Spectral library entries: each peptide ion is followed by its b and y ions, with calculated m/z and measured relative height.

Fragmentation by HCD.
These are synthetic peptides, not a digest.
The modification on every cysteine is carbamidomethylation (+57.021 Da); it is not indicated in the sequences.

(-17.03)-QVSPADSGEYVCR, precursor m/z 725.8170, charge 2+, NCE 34
175.119	32	y(1)
211.108	4	b(2)
298.140	10	b(3)
335.150	39	y(2)
395.193	23	b(4)
434.218	25	y(3)
466.230	8	b(5)
577.251	45	y(10)(2+)
581.257	5	b(6)
597.281	47	y(4)
620.767	5	y(11)(2+)
668.289	4	b(7)
726.324	40	y(5)
783.345	60	y(6)
870.377	100	y(7)
985.404	98	y(8)
1056.442	51	y(9)
1153.494	17	y(10)

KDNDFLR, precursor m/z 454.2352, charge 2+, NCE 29
175.119	30	y(1)
244.129	5	b(2)
288.203	5	y(2)
435.271	24	y(3)
473.199	7	b(4)
550.298	7	y(4)
664.341	39	y(5)
779.368	100	y(6)

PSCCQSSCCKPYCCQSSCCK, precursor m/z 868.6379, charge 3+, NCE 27
185.092	22	b(2)
307.143	22	y(2)
345.123	22	b(3)
505.153	22	b(4)
633.212	22	b(5)
675.241	67	y(10)(2+)
676.746	22	b(11)(2+)
807.276	67	b(7)
838.293	44	b(13)(2+)
929.327	33	y(7)
942.835	44	y(14)(2+)
986.351	78	y(15)(2+)
1050.380	56	y(16)(2+)
1089.358	22	y(8)
1127.337	22	b(9)
1130.396	56	y(17)(2+)
1210.411	100	y(18)(2+)
1253.927	89	y(19)(2+)
1255.432	22	b(10)
1349.474	78	y(10)

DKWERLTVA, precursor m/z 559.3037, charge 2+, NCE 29
189.123	14	y(2)
244.129	24	b(2)
290.171	2	y(3)
414.722	2	b(6)(2+)
430.208	10	b(3)
465.246	29	b(7)(2+)
501.790	26	y(8)(2+)
514.780	37	b(8)(2+)
688.399	35	y(6)
715.352	5	b(5)
828.436	7	b(6)
874.478	100	y(7)
929.484	17	b(7)
1028.552	3	b(8)

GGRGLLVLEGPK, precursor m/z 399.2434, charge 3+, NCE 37
147.113	14	y(1)
221.132	1	b(5)(2+)
244.166	45	y(2)
271.151	11	b(3)
272.160	2	y(5)(2+)
301.187	100	y(3)
328.173	16	b(4)
430.230	37	y(4)
441.257	48	b(5)
525.309	2	b(11)(2+)
543.314	58	y(5)
554.341	69	b(6)
642.382	19	y(6)
653.409	14	b(7)
755.466	1	y(7)

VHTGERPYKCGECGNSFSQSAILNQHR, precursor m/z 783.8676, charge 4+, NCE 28
175.119	22	y(1)
237.135	70	b(2)
312.178	15	y(2)
334.185	11	y(5)(2+)
338.182	15	b(3)
390.727	15	y(6)(2+)
426.246	7	y(7)(2+)
440.236	11	y(3)
469.762	15	y(8)(2+)
554.279	67	y(4)
577.307	11	y(10)(2+)
667.363	100	y(5)
689.632	19	b(18)(3+)
732.318	11	b(19)(3+)
761.329	19	b(20)(3+)
780.448	74	y(6)
785.008	7	b(21)(3+)
822.702	7	b(22)(3+)
851.485	52	y(7)
859.905	7	y(15)(2+)
873.378	7	b(15)(2+)
916.894	15	b(16)(2+)
932.429	15	y(24)(3+)
938.517	52	y(8)
966.112	81	y(25)(3+)
990.428	19	b(17)(2+)
1033.944	19	b(18)(2+)
1066.575	19	y(9)
1097.973	15	b(19)(2+)
1153.607	22	y(10)
1177.008	22	b(21)(2+)
1178.531	7	y(20)(2+)
1233.550	11	b(22)(2+)

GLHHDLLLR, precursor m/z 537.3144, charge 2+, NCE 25
171.113	2	b(2)
175.119	11	y(1)
288.203	3	y(2)
308.172	33	b(3)
383.732	10	y(6)(2+)
401.287	2	y(3)
445.231	6	b(4)
450.259	1	b(8)(2+)
452.262	100	y(7)(2+)
508.804	5	y(8)(2+)
514.371	11	y(4)
560.258	7	b(5)
629.398	21	y(5)
673.342	2	b(6)
766.457	56	y(6)
786.426	3	b(7)
899.510	5	b(8)
903.516	4	y(7)

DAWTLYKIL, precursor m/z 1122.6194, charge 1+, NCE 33
187.071	7	b(2)
245.186	6	y(2)
373.151	56	b(3)
373.281	38	y(3)
474.198	100	b(4)
536.344	16	y(4)
587.282	44	b(5)
649.428	6	y(5)
750.346	24	b(6)
750.476	3	y(6)
878.441	4	b(7)
991.525	51	b(8)

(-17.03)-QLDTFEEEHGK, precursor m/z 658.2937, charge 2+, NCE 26
204.134	25	y(2)
225.123	14	b(2)
340.150	23	b(3)
341.193	23	y(3)
438.198	17	y(7)(2+)
441.198	60	b(4)
470.236	21	y(4)
488.722	54	y(8)(2+)
546.236	36	y(9)(2+)
588.266	12	b(5)
599.278	46	y(5)
717.309	6	b(6)
728.321	100	y(6)
875.389	72	y(7)
976.437	17	y(8)
1091.464	8	y(9)
1112.453	13	b(9)